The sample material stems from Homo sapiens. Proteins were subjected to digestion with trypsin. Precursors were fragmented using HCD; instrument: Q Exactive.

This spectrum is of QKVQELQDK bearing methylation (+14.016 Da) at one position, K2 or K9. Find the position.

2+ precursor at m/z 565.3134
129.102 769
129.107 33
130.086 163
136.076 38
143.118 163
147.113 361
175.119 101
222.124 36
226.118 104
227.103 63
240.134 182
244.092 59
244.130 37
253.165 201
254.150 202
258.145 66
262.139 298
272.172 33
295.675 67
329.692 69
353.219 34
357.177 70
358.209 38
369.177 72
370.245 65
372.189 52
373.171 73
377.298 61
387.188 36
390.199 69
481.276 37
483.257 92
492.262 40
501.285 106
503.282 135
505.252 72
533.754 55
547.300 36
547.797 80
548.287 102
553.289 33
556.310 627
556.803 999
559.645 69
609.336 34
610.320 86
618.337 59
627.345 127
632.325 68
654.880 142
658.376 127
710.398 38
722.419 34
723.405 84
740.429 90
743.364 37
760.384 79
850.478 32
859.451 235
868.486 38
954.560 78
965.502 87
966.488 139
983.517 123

Checked against y1 at 147.113, y2 at 262.139 and y7 at 859.451: K2 fits, no fit for K9. Localized to K2: QK(me)VQELQDK.

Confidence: 0.90
Explained peaks: y1-H2O at 129.102; y1-NH3 at 130.086; y1 at 147.113; internal QD at 244.092; y2-H2O at 244.130; b2-H2O at 253.165; b2-NH3 at 254.150; y2 at 262.139; b3-NH3 at 353.219; internal VQE at 357.177; b3 at 370.245; y3-H2O at 372.189; y3-NH3 at 373.171; y3 at 390.199; b4-NH3 at 481.276; b8-H2O²⁺ at 483.257; b8²⁺ at 492.262; y8²⁺ at 501.285; y4 at 503.282; precursor-H2O²⁺ at 556.310; precursor-NH3²⁺ at 556.803; b5-H2O at 609.336; b5-NH3 at 610.320; b5 at 627.345; y5 at 632.325; b6-H2O at 722.419; b6-NH3 at 723.405; b6 at 740.429; y6 at 760.384; b7-H2O at 850.478; y7 at 859.451; b7 at 868.486; b8-H2O at 965.502; b8-NH3 at 966.488; b8 at 983.517